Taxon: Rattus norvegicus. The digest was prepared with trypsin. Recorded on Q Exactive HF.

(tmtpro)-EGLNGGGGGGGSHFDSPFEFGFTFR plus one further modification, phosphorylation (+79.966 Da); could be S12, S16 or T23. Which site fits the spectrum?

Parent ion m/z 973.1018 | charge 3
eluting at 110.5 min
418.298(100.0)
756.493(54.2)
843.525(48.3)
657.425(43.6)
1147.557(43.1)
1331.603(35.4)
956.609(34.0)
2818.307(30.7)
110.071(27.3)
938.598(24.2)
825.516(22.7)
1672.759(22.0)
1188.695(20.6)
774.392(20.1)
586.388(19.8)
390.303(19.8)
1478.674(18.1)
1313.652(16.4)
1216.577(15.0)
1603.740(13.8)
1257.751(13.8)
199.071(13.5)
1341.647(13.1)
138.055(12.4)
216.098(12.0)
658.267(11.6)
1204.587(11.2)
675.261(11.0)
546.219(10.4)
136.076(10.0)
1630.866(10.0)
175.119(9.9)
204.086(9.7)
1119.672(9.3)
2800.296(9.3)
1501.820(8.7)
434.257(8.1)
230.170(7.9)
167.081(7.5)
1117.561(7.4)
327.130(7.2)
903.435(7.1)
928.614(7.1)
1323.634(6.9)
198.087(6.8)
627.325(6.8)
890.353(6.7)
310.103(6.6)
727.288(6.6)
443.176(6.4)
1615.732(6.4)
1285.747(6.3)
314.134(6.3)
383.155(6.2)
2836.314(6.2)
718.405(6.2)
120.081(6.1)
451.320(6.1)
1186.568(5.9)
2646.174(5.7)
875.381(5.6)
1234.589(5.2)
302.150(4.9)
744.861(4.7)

Localized to S16: (tmtpro)-EGLNGGGGGGGSHFDS(ph)PFEFGFTFR. The site that agrees with b12 at 1204.587, b13 at 1341.647 and b15 at 1603.740 is S16 and not S12. Checked against y6 at 774.392, y7 at 903.435 and y9 at 1147.557: S16 fits, no fit for T23.

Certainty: confident, 99%
Ion assignments: [(110.071, "imm(H)"), (120.081, "imm(F)"), (175.119, "y1"), (434.257, "b1"), (627.325, "y5"), (718.405, "b4"), (744.861, "b14++"), (774.392, "y6"), (903.435, "y7"), (1117.561, "b11"), (1147.557, "y9"), (1186.568, "b12-H2O"), (1204.587, "b12"), (1216.577, "y10-H3PO4"), (1313.652, "a13"), (1323.634, "b13-H2O"), (1331.603, "y11-H3PO4"), (1341.647, "b13"), (1478.674, "y12-H3PO4"), (1603.740, "b15"), (1615.732, "y13-H3PO4"), (1672.759, "b16-H3PO4")]